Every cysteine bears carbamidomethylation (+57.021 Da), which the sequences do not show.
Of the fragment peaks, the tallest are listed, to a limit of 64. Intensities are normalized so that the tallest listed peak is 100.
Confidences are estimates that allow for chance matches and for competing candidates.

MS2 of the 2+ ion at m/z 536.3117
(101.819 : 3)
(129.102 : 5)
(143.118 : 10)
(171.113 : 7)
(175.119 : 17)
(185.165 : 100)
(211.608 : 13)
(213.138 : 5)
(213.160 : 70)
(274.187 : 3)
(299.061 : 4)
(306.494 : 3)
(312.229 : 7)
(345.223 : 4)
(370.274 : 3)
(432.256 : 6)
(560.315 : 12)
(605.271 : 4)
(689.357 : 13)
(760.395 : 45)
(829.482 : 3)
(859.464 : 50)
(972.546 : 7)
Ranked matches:
1) VLVAEQSAVR | 99%
Theoretical neutral mass: 1070.6084 Da
Mass error: +0.4 ppm
Bond coverage: 9 of 9
Measured neutral mass: 1070.609 Da
Stretches of unproven order: none
Assignments: 143.118 is int(VA-28), 171.113 is int(VA), 175.119 is y1, 185.165 is a2, 213.160 is b2, 274.187 is y2, 312.229 is b3, 345.223 is y3, 432.256 is y4, 560.315 is y5, 689.357 is y6, 760.395 is y7, 859.464 is y8, 972.546 is y9

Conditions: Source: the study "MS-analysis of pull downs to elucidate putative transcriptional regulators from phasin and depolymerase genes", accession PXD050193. The sample comes from Cupriavidus necator H16. Sample conditions: strain: Re2058/pCB113 (derived from H16); material: promoter pull-down eluate from crude protein extract; medium: mineral salts medium with canola oil and urea; treatment: promoter DNA pull-down. Proteins were digested with trypsin. What were the spectra measured on? Q Exactive HF. Peaks come from MaxQuant's processed lists, in which most multiply charged fragments are given as 1+.